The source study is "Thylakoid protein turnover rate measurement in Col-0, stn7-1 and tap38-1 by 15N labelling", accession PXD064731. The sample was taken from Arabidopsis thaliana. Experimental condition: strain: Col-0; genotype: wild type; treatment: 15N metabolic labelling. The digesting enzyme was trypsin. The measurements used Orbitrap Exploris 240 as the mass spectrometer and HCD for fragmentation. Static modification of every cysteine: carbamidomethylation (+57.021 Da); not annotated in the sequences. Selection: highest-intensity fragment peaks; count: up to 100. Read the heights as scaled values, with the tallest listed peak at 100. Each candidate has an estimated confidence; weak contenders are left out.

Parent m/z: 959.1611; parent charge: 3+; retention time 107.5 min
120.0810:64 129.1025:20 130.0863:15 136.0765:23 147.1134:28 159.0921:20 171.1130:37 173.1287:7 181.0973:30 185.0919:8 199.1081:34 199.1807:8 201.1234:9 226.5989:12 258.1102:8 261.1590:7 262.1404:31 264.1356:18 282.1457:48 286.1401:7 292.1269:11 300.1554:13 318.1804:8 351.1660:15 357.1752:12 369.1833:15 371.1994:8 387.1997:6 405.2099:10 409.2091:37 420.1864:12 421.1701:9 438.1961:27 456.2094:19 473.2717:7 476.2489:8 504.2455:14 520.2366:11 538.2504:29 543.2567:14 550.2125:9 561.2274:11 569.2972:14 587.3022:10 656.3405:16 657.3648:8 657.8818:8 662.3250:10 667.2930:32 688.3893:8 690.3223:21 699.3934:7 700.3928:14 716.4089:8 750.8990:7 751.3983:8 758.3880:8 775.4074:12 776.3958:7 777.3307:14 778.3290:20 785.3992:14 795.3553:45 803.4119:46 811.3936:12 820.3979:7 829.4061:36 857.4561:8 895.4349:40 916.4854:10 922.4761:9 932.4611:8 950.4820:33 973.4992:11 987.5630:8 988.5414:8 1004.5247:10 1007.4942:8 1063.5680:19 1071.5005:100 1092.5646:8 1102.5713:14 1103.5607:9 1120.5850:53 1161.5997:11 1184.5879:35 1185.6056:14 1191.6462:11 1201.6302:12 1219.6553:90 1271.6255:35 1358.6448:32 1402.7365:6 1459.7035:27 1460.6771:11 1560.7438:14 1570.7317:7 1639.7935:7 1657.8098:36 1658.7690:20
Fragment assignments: imm(F) at 120.0810 | y_1-H2O at 129.1025 | y_1-NH3 at 130.0863 | imm(Y) at 136.0765 | y_1 at 147.1134 | imm(W) at 159.0921 | internal GL at 171.1130 | internal SL-CO at 173.1287 | internal PT-H2O at 181.0973 | internal PT at 199.1081 | internal SL at 201.1234 | internal QE at 258.1102 | internal LF at 261.1590 | y_2 at 262.1404 | internal PTT-H2O at 282.1457 | internal PTT at 300.1554 | internal FLG at 318.1804 | y_3 at 409.2091 | internal YQE at 421.1701 | y_4-H2O at 520.2366 | y_4 at 538.2504 | internal YQEE at 550.2125 | internal PTTSSL at 587.3022 | y_5 at 667.2930 | y_6-H2O at 777.3307 | y_6-NH3 at 778.3290 | b_7-NH3 at 785.3992 | y_6 at 795.3553 | y_14-H2O 2+ at 820.3979 | y_14 2+ at 829.4061 | b_8-NH3 at 932.4611 | y_8 at 1071.5005 | b_10-NH3 at 1102.5713 | y_9 at 1184.5879 | b_11-NH3 at 1201.6302 | y_10 at 1271.6255 | y_11 at 1358.6448 | y_12 at 1459.7035 | y_13 at 1560.7438 | y_14-H2O at 1639.7935 | y_14 at 1657.8098
Best match: FNGLAWLFLGVPTTSSLLYQEEFDK
Match probability: 99%
Not ruled out: none in contention
Formula: C137H199N29O39
Calculated mass: 2874.4480 Da
Error: +4.7 ppm
Matched intensity: 53%
Backbone bonds with an ion: 13 of 24
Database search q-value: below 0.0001
Observed mass: 2874.461 Da
Residues the ladder does not order: F1-V11, L18-Y19